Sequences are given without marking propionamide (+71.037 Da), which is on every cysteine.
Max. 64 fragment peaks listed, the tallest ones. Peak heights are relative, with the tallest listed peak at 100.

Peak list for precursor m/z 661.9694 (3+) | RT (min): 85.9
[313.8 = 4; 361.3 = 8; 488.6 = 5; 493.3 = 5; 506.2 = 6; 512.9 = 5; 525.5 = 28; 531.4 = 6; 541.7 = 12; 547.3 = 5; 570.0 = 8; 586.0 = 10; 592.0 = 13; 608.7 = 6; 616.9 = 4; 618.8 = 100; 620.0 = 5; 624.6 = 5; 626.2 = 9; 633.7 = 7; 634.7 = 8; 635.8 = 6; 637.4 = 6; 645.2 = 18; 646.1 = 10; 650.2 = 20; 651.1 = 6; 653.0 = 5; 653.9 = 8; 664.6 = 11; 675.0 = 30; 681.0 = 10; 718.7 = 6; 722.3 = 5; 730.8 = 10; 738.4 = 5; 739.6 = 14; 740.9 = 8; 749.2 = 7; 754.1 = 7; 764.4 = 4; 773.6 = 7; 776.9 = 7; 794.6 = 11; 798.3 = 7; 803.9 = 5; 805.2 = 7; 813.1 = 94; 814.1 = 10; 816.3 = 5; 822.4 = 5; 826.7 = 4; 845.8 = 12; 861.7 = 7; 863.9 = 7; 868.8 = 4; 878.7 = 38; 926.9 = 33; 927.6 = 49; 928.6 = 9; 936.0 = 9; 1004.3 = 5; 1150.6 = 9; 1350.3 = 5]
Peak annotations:
506.2,y4
525.5,y9^2
626.2,y11^2 +SD
675.0,y12^2 +P
813.1,y14^2 +FE
878.7,y15^2 +M
586.0,y15^3
926.9,y16^2 +P
618.8,y16^3
1150.6,b10
739.6,y13^2 or b13^2
Best match: MPMFEPSDSQEAKDMLK
Confidence in the match: near certain
Theoretical neutral mass: 1982.8788 Da
Matched intensity: 46%
Bond coverage: 8 of 16
Residues whose order the peaks leave open: F4-E5, S7-D8, S9-Q10, E11-K13, D14-K17

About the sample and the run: The analysed material came from Eubacterium maltosivorans. Experimental condition: material: cells; time: late exponential phase. The sample was digested using trypsin. How were the spectra acquired? On LTQ Orbitrap, using CID. MS2 resolution: low (0.5 m/z tolerance).